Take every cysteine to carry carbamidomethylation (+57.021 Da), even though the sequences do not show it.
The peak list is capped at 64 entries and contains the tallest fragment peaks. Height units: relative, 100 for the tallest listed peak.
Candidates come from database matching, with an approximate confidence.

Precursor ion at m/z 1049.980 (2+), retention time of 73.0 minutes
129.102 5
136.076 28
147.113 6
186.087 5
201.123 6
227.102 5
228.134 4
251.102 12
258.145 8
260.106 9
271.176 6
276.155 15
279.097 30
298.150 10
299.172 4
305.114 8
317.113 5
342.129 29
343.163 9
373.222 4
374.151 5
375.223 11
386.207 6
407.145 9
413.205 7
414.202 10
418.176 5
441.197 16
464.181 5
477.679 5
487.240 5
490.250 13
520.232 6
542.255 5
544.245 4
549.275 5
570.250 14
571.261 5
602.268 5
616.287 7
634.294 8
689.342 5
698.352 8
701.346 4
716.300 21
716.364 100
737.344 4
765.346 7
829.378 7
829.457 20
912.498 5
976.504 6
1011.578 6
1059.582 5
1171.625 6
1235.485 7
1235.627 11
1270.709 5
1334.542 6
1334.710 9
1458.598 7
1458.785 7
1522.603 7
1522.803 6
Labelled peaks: [(147.113, "y1"), (276.155, "y2"), (375.223, "y3"), (490.250, "y4"), (279.097, "b2"), (129.102, "y1-H2O"), (258.145, "y2-H2O"), (602.268, "y5-NH3"), (251.102, "a2"), (186.087, "internal-GGA"), (228.134, "internal-LGG"), (299.172, "internal-LGGA"), (342.129, "internal-PED"), (343.163, "internal-DLGG"), (407.145, "internal-M[+15.9949]VC"), (441.197, "internal-PEDV"), (136.076, "imm. Y")]
Peptide call: YDLGGAGM[+15.9949]VCVMLPEDVEK
Reliability: toss-up, 45%
Runners-up: YDLGGAGMVCVM[+15.9949]LPEDVEK (toss-up, 45%)
The peaks do not settle the modification site.
Protein match: Cytochrome P450 11B1, mitochondrial (CYP11B1, P15538)
Location: 81-99
Observed mass: 2097.945 Da

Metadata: The material is from Homo sapiens. Experimental condition: clinical group: histologically normal; time: adult; material: adrenal gland; extract: SDS-PAGE gel protein fractionation; method: gel fractionation, LTQ Orbitrap Elite; fraction: 14. Protease for the digest: trypsin. The fragments were produced by HCD.